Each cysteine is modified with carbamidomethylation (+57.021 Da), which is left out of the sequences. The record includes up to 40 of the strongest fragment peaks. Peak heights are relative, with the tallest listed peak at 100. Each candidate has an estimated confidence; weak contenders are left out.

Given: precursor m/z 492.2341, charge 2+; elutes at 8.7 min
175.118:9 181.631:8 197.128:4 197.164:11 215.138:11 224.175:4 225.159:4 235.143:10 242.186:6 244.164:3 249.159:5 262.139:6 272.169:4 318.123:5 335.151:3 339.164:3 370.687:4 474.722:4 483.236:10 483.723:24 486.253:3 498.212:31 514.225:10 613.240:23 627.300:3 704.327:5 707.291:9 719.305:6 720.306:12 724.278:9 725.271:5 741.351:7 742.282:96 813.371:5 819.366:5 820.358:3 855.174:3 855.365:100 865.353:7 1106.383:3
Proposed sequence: KLEDYCR
Match confidence: near certain, 99%
Mods: only the fixed ones
Elemental formula: C41H66N12O14S
Theoretical neutral mass: 982.4542 Da
Protein: Nucleoporin NUP49/NSP49 (NUP49, Q02199)
Residues: 383-389
Species: Saccharomyces cerevisiae
Stretches of unproven order: none
Fragment assignments: 855.365 is y(6); 742.282 is y(5); 498.212 is y(3); 483.723 is precursor-NH3++; 613.240 is y(4); 175.118 is y(1); 724.278 is y(5)-H2O; 242.186 is b(2); 318.123 is y(2)-NH3; 225.159 is b(2)-NH3; 224.175 is b(2)-H2O; 486.253 is b(4); 335.151 is y(2)

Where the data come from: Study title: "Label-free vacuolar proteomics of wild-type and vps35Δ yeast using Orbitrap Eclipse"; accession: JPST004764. The specimen is from Saccharomyces cerevisiae. Sample conditions: strain: BY4741; material: isolated vacuoles; genotype: vps35 deletion; time: stationary phase. Protein digestion was performed with trypsin. Instrument used: Orbitrap Eclipse. Fragmentation used: HCD.